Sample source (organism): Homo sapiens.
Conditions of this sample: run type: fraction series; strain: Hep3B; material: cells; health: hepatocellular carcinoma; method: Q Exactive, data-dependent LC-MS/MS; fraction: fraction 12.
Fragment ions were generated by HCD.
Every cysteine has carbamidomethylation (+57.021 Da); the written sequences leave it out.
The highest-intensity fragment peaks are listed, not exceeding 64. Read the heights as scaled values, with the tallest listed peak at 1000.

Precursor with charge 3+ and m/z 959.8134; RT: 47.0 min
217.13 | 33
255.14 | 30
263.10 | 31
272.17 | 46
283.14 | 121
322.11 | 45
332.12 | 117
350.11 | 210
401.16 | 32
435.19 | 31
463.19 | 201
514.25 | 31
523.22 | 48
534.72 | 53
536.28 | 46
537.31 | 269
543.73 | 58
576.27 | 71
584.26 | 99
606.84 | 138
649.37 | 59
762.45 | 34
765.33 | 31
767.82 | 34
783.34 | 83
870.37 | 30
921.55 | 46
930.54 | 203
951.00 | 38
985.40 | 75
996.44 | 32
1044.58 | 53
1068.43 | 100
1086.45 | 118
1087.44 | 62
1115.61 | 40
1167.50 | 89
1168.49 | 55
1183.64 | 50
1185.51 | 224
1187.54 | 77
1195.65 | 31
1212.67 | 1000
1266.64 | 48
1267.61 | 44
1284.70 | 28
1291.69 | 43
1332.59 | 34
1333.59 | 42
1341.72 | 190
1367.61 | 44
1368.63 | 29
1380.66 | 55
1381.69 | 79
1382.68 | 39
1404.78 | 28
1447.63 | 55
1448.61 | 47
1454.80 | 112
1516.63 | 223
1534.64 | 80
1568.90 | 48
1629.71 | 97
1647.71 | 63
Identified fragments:
mz,ion
272.17,y2
536.28,y4
649.37,y5
762.45,y6
930.54,y8
1044.58,y9
1115.61,y10
1212.67,y11
606.84,y11(2+)
255.14,y2-NH3
1195.65,y11-NH3
783.34,b7-NH3
870.37,b8-NH3
435.19,b8-H2O(2+)
985.40,b9-NH3
1086.45,b10-NH3
543.73,b10-NH3(2+)
1185.51,b11-NH3
1332.59,b12-NH3
1534.64,b14-NH3
767.82,b14-NH3(2+)
263.10,internal FD
283.14,internal PAN
1333.59,b12-NH3 13C
Likeliest peptide: QYQHGSVSDTVFDSIPANPALLTYPR picked at isotope +1
Chance of being right: 0.90
Molecular formula: C129H194N34O41 | Theoretical neutral mass: 2875.4141 Da | Matched intensity: 46% | Bond coverage: 8 of 25 | Source protein: Plakophilin-2 (PKP2, Q99959) | Observed mass: 2876.418 Da (M+1 peak)